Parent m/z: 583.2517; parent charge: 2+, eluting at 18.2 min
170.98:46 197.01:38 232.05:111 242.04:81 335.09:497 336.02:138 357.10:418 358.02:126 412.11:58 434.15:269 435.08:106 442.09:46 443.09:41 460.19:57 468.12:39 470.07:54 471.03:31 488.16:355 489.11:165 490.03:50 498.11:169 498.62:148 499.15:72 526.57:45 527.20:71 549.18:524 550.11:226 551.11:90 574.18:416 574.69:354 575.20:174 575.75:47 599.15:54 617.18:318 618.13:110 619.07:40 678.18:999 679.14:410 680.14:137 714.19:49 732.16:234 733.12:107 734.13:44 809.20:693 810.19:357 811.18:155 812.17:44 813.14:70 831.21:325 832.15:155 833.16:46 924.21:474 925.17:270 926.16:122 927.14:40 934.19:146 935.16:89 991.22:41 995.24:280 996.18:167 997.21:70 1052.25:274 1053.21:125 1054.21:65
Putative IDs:
1) LGADMEDVCGR, probability 0.99
PTMs: none | Formula: C45H76N14O18S2 | Calculated mass: 1164.4903 Da | Error: -1.3 ppm | Explained intensity: 80% | Bonds covered: 10 of 10
Annotation:
  170.98 b2
  232.05 y2
  242.04 b3
  335.09 y3
  357.10 b4
  358.02 b4 isotope
  434.15 y4
  435.08 y4 isotope
  460.19 a5
  470.07 b5-H2O
  488.16 b5
  498.11 y9^2+
  526.57 y10^2+
  549.18 y5
  550.11 y5 isotope
  574.18 precursor-H2O^2+
  599.15 b6-H2O
  617.18 b6
  618.13 b6 isotope
  678.18 y6
  679.14 y6 isotope
  714.19 b7-H2O
  732.16 b7
  733.12 b7 isotope
  809.20 y7
  810.19 y7 isotope
  813.14 b8-H2O
  831.21 b8
  832.15 b8 isotope
  924.21 y8
  925.17 y8 isotope
  934.19 b9
  935.16 b9 isotope
  991.22 b10
  995.24 y9
  996.18 y9 isotope
  1052.25 y10
  1053.21 y10 isotope

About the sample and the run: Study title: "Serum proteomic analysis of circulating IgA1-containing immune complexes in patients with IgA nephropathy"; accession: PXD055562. The biological material was derived from Homo sapiens. Protein digestion was performed with trypsin. The spectra were recorded on LTQ Orbitrap Velos. Fragment m/z values are accurate only to about 0.5.